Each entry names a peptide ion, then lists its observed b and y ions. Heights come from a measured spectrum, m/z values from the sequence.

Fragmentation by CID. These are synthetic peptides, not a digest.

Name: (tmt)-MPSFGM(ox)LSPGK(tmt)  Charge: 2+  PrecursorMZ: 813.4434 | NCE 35
* 361.211:40 [b1+]
* 376.276:20 [y1+]
* 530.350:100 [y3+]
* 617.382:60 [y4+]
* 633.342:40 [y10++]
* 1096.537:40 [b8+]
* 1250.611:20 [b10+]
* 1265.676:40 [y10+]

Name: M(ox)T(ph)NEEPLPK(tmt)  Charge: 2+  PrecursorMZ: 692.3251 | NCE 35
* 329.057:2 [b2+]
* 376.276:13 [y1+]
* 406.758:1 [y5++]
* 443.100:2 [b3+]
* 471.279:1 [y6++]
* 473.328:44 [y2+]
* 528.300:2 [y7++]
* 572.142:21 [b4+]
* 586.413:9 [y3+]
* 618.807:3 [y8++]
* 683.465:100 [y4+]
* 701.185:7 [b5+]
* 798.238:2 [b6+]
* 812.508:8 [y5+]
* 911.322:16 [b7+]
* 941.551:3 [y6+]
* 1008.374:4 [b8+]
* 1055.593:2 [y7+]

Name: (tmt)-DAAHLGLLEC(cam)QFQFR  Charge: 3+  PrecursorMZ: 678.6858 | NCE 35
* 299.161:10 [y4++]
* 312.669:22 [b4++]
* 322.187:7 [y2+]
* 345.197:2 [b1+]
* 369.211:13 [b5++]
* 397.722:50 [b6++]
* 416.234:3 [b2+]
* 450.246:10 [y3+]
* 454.264:53 [b7++]
* 487.271:18 [b3+]
* 510.806:30 [b8++]
* 564.269:2 [y8++]
* 575.327:27 [b9++]
* 597.314:13 [y4+]
* 624.330:100 [b4+]
* 649.322:5 [y10++]
* 655.342:52 [b10++]
* 705.864:7 [y11++]
* 719.372:18 [b11++]
* 725.373:13 [y5+]
* 737.414:7 [b5+]
* 774.393:23 [y12++]
* 792.906:12 [b12++]
* 794.436:5 [b6+]
* 845.430:2 [y14++]
* 856.935:18 [b13++]
* 885.404:30 [y6+]
* 907.520:5 [b7+]
* 930.469:10 [b14++]
* 1014.446:35 [y7+]
* 1020.604:2 [b8+]
* 1127.530:17 [y8+]
* 1149.646:2 [b9+]
* 1240.614:3 [y9+]
* 1297.636:7 [y10+]

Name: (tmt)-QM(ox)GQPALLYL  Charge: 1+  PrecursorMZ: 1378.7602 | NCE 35
* 505.264:4 [b2+]
* 562.286:2 [b3+]
* 689.423:6 [y6+]
* 690.344:57 [b4+]
* 787.397:2 [b5+]
* 858.434:24 [b6+]
* 971.518:55 [b7+]
* 1021.539:7 [y9+]
* 1084.602:100 [b8+]
* 1247.666:91 [b9+]

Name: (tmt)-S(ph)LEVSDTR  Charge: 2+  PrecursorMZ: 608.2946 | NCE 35
* 175.119:2 [y1+]
* 276.167:100 [y2+]
* 391.194:1 [y3+]
* 397.169:5 [b1+]
* 478.226:6 [y4+]
* 510.253:1 [b2+]
* 577.294:11 [y5+]
* 639.295:8 [b3+]
* 706.337:3 [y6+]
* 738.364:10 [b4+]
* 819.421:8 [y7+]
* 825.396:2 [b5+]
* 940.423:86 [b6+]

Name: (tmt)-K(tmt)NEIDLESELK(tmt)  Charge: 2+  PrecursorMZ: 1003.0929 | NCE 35
* 376.276:20 [y1+]
* 489.360:23 [y2+]
* 529.816:8 [b5++]
* 586.358:3 [b6++]
* 587.428:13 [b1+]
* 588.340:2 [y8++]
* 618.402:5 [y3+]
* 650.879:6 [b7++]
* 694.395:3 [b8++]
* 701.471:10 [b2+]
* 705.434:32 [y4+]
* 758.917:8 [b9++]
* 815.459:4 [b10++]
* 830.514:24 [b3+]
* 834.477:8 [y5+]
* 943.598:13 [b4+]
* 947.561:88 [y6+]
* 1058.625:100 [b5+]
* 1062.588:16 [y7+]
* 1171.709:10 [b6+]
* 1175.672:15 [y8+]
* 1300.751:26 [b7+]
* 1304.715:5 [y9+]
* 1387.783:4 [b8+]
* 1418.758:14 [y10+]
* 1516.826:17 [b9+]
* 1629.910:12 [b10+]

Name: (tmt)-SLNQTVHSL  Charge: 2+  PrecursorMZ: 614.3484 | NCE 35
* 219.134:1 [y2+]
* 356.193:26 [y3+]
* 399.709:3 [y7++]
* 430.286:2 [b2+]
* 455.261:4 [y4+]
* 456.251:1 [y8++]
* 505.285:100 [b7++]
* 544.329:3 [b3+]
* 548.801:58 [b8++]
* 556.309:3 [y5+]
* 672.388:6 [b4+]
* 773.435:18 [b5+]
* 798.410:1 [y7+]
* 872.504:98 [b6+]
* 1009.563:2 [b7+]